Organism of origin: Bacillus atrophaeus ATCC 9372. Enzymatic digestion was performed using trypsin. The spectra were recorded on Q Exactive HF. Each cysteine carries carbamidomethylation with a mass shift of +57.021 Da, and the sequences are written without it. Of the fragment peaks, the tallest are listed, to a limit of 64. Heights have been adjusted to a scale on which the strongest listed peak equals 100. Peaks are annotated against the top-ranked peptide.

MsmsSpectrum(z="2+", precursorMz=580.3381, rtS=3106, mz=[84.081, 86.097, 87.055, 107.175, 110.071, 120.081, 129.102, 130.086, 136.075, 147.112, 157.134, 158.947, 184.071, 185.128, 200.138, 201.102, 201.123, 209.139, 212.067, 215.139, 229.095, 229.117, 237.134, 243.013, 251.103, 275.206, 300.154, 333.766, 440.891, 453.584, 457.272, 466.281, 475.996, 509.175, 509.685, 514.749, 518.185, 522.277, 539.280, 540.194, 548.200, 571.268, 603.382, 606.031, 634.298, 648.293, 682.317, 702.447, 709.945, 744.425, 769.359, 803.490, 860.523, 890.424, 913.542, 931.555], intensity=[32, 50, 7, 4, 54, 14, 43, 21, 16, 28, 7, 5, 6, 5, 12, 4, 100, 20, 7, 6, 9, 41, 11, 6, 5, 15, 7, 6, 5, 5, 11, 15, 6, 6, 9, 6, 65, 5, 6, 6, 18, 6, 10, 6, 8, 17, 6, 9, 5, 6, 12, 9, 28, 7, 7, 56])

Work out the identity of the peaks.
201.123  a2
931.555  y9
86.097  imm(L/I)
129.102  y1-H2O
229.117  b2
84.081  imm(K-NH3)
147.112  y1
860.523  y8
130.086  y1-NH3
466.281  y9^2
275.206  y2
457.272  y9-H2O^2
603.382  y5
803.490  y7
702.447  y6
913.542  y9-H2O
157.134  int(IA-CO)
300.154  b3
539.280  b6-H2O
185.128  int(IA)

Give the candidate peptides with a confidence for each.
DIAGTVQSIKK 99%